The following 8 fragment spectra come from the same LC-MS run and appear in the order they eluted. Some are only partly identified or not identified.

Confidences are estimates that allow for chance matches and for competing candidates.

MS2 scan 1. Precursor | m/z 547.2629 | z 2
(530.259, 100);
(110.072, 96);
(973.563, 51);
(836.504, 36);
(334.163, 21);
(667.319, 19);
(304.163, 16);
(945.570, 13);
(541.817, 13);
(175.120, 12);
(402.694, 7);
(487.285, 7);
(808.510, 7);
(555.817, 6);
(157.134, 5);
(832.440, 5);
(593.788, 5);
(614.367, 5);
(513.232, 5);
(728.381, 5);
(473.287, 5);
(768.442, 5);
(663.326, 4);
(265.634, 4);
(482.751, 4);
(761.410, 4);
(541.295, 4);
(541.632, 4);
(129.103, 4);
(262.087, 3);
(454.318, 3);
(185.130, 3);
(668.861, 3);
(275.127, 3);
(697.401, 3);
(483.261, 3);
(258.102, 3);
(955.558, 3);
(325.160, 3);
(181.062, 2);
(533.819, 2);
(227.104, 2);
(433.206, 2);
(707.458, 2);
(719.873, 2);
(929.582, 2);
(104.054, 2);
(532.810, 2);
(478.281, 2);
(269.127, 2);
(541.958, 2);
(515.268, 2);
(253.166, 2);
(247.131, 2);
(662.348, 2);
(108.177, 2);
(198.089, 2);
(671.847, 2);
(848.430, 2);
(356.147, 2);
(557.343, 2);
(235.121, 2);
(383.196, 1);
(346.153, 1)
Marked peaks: 175.120 = y(1); 557.343 = y(5); 614.367 = y(6); 832.440 = y(8); 262.087 = b(2); 697.401 = y(7)-CH4SO; 768.442 = y(8)-CH4SO; 198.089 = b(2)-CH4SO; 269.127 = b(3)-CH4SO; 515.268 = precursor-CH4SO++; 104.054 = immonium M
ID: NM(ox)AM(ox)GPALTR, strong
Organism: Acididesulfobacillus acetoxydans
Another precursor seems to contribute: ALLRPVGEHHPEER, 3+, precursor 547.30. Ions: 185.130 = b(2); 304.163 = y(2); 433.206 = y(3); 454.318 = b(4); 530.259 = y(4); 667.319 = y(5); 707.458 = b(7); 836.504 = b(8); 973.563 = b(9)

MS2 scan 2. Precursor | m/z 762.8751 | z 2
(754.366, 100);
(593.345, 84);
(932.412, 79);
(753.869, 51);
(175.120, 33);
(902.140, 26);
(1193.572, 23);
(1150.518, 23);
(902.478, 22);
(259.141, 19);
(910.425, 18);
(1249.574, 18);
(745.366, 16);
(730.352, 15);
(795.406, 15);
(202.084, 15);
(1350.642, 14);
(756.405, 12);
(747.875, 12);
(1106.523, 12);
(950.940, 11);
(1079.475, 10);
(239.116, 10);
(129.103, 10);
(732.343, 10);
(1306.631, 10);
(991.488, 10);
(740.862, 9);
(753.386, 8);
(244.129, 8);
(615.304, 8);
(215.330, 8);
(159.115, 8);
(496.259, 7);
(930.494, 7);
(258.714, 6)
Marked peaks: 175.120 = y(1); 593.345 = y(5); 795.406 = y(7); 910.425 = y(8); 202.084 = b(2); 730.352 = b(7); 932.412 = b(9); 1079.475 = b(10); 1150.518 = b(11); 1249.574 = b(12); 1350.642 = b(13); 259.141 = y(2)-NH3; 1106.523 = y(10)-NH3; 1193.572 = y(11)-NH3; 1306.631 = y(12)-NH3; 753.869 = precursor-H2O++; 754.366 = precursor-NH3++
ID: NSISGRDSDFAVTR, very strong
Organism: Acididesulfobacillus acetoxydans

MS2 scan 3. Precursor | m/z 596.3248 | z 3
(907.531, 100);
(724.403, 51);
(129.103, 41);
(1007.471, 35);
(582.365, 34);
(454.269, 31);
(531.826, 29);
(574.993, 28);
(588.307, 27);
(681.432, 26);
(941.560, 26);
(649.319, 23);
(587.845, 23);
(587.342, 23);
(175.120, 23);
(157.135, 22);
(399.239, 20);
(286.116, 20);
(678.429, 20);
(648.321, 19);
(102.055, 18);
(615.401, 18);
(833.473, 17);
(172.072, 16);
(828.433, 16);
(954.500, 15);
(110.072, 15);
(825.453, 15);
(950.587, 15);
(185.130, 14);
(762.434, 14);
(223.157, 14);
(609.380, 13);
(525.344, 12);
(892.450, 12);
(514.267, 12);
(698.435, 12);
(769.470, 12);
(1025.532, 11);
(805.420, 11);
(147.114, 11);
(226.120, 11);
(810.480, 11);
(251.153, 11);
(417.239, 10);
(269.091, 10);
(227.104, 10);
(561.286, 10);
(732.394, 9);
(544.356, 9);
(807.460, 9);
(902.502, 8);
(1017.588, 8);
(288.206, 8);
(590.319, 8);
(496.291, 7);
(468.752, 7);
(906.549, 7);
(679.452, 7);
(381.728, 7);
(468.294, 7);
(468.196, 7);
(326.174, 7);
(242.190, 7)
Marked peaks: 147.114 = y(1); 544.356 = y(4); 615.401 = y(5); 762.434 = y(6); 833.473 = y(7); 417.239 = y(7)++; 399.239 = b(3); 496.291 = b(4); 609.380 = b(5); 724.403 = b(6); 825.453 = b(7); 954.500 = b(8); 1025.532 = b(9); 129.103 = y(1)-H2O; 698.435 = y(6)-CH4SO; 769.470 = y(7)-CH4SO; 468.752 = b(8)-H2O++; 468.294 = a(4); 574.993 = precursor-CH4SO+++; 590.319 = precursor-H2O+++; 326.174 = internal PLD; 102.055 = immonium E
ID: RIEPLDTEAM(ox)AQIRK, very strong
Organism: Acididesulfobacillus acetoxydans
Another precursor seems to contribute: NGNPEVGPPAIK, 2+, precursor 596.82. Ions: 172.072 = b(2); 286.116 = b(3); 525.344 = y(5); 582.365 = y(6); 681.432 = y(7); 810.480 = y(8); 907.531 = y(9)

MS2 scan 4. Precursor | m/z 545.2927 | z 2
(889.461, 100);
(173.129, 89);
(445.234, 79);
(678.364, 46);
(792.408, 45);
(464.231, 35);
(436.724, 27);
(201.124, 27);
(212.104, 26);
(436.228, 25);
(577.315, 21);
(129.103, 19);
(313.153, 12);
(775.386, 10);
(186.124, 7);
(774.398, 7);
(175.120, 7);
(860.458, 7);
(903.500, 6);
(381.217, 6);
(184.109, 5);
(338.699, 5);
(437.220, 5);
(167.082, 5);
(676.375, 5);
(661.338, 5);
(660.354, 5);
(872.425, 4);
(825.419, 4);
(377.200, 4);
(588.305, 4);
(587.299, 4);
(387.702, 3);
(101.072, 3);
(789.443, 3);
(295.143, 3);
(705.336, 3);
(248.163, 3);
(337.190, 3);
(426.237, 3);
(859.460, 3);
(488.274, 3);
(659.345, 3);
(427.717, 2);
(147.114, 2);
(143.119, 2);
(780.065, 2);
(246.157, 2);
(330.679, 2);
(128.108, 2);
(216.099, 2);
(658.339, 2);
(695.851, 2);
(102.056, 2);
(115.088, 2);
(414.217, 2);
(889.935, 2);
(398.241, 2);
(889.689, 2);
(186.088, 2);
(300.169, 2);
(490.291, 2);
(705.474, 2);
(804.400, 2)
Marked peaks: 175.120 = y(1); 246.157 = y(2); 377.200 = y(3); 464.231 = y(4); 577.315 = y(5); 678.364 = y(6); 792.408 = y(7); 889.461 = y(8); 445.234 = y(8)++; 201.124 = b(2); 660.354 = y(6)-H2O; 661.338 = y(6)-NH3; 330.679 = y(6)-H2O++; 774.398 = y(7)-H2O; 775.386 = y(7)-NH3; 387.702 = y(7)-H2O++; 872.425 = y(8)-NH3; 436.228 = y(8)-H2O++; 436.724 = y(8)-NH3++; 173.129 = a(2); 184.109 = internal PN-CO; 212.104 = internal PN; 216.099 = internal NT; 295.143 = internal PNT-H2O; 313.153 = internal PNT; 426.237 = internal PNTL
ID: TVPNTLSMAR, very strong
Organism: Acididesulfobacillus acetoxydans

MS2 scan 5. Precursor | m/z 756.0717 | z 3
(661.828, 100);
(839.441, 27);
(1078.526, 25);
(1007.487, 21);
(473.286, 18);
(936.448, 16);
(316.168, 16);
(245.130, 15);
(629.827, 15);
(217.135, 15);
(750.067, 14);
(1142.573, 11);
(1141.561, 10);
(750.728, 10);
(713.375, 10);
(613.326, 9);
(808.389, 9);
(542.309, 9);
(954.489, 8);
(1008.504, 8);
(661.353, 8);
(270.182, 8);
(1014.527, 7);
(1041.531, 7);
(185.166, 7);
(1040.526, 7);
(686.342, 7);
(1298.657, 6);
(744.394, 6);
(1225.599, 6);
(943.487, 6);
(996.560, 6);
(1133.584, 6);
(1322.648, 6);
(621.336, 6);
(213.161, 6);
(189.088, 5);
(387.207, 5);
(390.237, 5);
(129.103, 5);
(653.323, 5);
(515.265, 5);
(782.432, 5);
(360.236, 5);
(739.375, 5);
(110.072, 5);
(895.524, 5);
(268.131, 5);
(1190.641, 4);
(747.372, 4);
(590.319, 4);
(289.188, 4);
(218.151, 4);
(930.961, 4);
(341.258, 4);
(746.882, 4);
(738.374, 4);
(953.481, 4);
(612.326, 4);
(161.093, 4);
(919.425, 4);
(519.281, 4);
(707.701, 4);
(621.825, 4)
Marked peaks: 360.236 = y(3); 612.326 = y(5); 782.432 = y(7); 895.524 = y(8); 996.560 = y(9); 1190.641 = y(11); 621.336 = b(5); 1133.584 = b(10); 686.342 = b(12)++; 129.103 = y(1)-H2O; 750.067 = precursor-H2O+++; 110.072 = immonium H
ID: RSTIYPQMVGHTIAVHDGRK, strong
Organism: Acididesulfobacillus acetoxydans
Another precursor seems to contribute: VIGVTSNPEAPVNGR, 2+, precursor 755.41. Ions: 213.161 = b(2); 270.182 = b(3); 542.309 = y(5); 839.441 = y(8); 953.481 = y(9); 1141.561 = y(11)

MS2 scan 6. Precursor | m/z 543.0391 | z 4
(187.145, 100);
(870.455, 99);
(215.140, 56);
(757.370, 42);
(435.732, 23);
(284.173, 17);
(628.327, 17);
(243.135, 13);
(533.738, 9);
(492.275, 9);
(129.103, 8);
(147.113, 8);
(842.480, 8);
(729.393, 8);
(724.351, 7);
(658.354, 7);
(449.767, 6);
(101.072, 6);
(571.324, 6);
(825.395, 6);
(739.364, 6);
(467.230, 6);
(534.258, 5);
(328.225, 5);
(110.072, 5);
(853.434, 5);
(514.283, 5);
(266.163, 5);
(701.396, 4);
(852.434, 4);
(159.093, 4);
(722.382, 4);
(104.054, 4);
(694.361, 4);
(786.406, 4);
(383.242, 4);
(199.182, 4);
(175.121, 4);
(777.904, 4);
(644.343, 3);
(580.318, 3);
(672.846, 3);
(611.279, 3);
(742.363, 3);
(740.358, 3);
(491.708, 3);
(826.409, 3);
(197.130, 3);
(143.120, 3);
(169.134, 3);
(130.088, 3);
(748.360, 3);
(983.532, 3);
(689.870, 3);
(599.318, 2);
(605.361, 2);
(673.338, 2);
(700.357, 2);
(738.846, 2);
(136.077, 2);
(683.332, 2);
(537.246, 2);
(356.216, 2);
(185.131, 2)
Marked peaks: 175.121 = y(1); 672.846 = y(11)++; 722.382 = y(12)++; 786.406 = y(13)++; 628.327 = y(10)-H2O++; 777.904 = y(13)-NH3++; 467.230 = b(5)-H2O; 580.318 = b(6)-H2O; 143.120 = a(2); 101.072 = immonium Q; 110.072 = immonium H; 159.093 = immonium W
ID: VADAQIQVADAHEKGFWKR, weak
Another precursor seems to contribute: TLLENMVHK, 2+, precursor 542.80. Ions: 147.113 = y(1); 215.140 = b(2); 284.173 = y(2); 328.225 = b(3); 383.242 = y(3); 514.283 = y(4); 757.370 = y(6); 870.455 = y(7); 983.532 = y(8)

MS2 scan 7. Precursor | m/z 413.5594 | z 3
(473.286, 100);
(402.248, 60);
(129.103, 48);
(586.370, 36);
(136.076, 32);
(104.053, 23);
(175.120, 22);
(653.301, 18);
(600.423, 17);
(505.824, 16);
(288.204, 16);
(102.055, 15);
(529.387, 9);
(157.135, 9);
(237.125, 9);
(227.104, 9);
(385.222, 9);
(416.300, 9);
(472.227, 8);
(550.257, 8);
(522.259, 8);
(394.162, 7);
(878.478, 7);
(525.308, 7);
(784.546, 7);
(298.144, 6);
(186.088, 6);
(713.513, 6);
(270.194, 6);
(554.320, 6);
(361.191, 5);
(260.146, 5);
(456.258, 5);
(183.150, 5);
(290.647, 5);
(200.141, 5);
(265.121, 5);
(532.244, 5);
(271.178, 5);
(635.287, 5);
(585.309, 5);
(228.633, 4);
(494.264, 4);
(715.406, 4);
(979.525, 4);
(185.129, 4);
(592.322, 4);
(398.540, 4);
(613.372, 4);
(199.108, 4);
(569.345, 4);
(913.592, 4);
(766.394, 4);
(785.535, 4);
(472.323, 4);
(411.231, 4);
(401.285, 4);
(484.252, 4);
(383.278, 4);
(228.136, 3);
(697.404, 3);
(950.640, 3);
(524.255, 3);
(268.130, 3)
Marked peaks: 175.120 = y(1); 288.204 = y(2); 402.248 = y(3); 473.286 = y(4); 586.370 = y(5); 715.406 = y(6); 878.478 = y(7); 979.525 = y(8); 554.320 = y(9)++; 260.146 = b(2); 361.191 = b(3); 524.255 = b(4); 653.301 = b(5); 270.194 = y(2)-H2O; 271.178 = y(2)-NH3; 385.222 = y(3)-NH3; 456.258 = y(4)-NH3; 228.633 = y(4)-NH3++; 569.345 = y(5)-NH3; 697.404 = y(6)-H2O; 635.287 = b(5)-H2O; 157.135 = internal LA-CO; 185.129 = internal LA; 186.088 = internal AN; 200.141 = internal NL-CO; 228.136 = internal NL; 237.125 = internal TY-CO; 265.121 = internal TY; 394.162 = internal TYE; 522.259 = internal KTYE; 102.055 = immonium E; 104.053 = immonium M; 136.076 = immonium Y
ID: MKTYELANLR, very strong
Organism: Acididesulfobacillus acetoxydans

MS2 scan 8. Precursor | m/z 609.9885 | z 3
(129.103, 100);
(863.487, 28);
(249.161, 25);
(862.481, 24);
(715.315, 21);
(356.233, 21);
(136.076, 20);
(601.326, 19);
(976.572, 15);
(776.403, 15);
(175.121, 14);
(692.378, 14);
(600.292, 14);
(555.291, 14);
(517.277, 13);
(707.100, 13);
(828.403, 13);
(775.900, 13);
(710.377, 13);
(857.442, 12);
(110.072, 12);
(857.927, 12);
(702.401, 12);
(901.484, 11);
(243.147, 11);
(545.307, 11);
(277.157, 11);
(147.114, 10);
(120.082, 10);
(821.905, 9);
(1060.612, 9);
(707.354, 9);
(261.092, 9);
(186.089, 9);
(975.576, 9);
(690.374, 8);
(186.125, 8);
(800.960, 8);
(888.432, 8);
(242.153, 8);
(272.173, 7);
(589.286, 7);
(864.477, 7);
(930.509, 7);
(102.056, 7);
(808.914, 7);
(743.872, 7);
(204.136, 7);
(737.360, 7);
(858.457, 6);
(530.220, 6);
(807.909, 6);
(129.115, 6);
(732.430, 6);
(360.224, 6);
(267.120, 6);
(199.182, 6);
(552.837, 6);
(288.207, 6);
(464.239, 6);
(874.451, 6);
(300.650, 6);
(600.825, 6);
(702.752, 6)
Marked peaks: 175.121 = y(1); 600.292 = y(5); 300.650 = y(5)++; 715.315 = y(6); 828.403 = y(7); 464.239 = y(8)++; 737.360 = y(13)++; 242.153 = b(3); 901.484 = b(9); 110.072 = immonium H; 129.115 = immonium R
ID: AGLLGKM(ox)VDVLDSNHSR, strong
Organism: Acididesulfobacillus acetoxydans
Another precursor seems to contribute: GGKIGLFGGAGVGK, 2+, precursor 609.36. Ions: 147.114 = y(1); 204.136 = y(2); 243.147 = b(3); 356.233 = b(4); 545.307 = y(7); 692.378 = y(8); 862.481 = y(10); 975.576 = y(11)

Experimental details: This one is from Acididesulfobacillus acetoxydans. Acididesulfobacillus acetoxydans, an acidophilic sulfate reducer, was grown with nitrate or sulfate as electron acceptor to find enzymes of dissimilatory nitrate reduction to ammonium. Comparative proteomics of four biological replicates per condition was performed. Experimental condition: strain: DSM 29876; material: cells; medium: anoxic basal medium with glycerol and yeast extract; time: mid-exponential phase; treatment: sulfate as electron acceptor (20 mM sulfate). The proteins underwent trypsin digestion. Peptides were fragmented with HCD and the spectra were recorded on Orbitrap Exploris 480.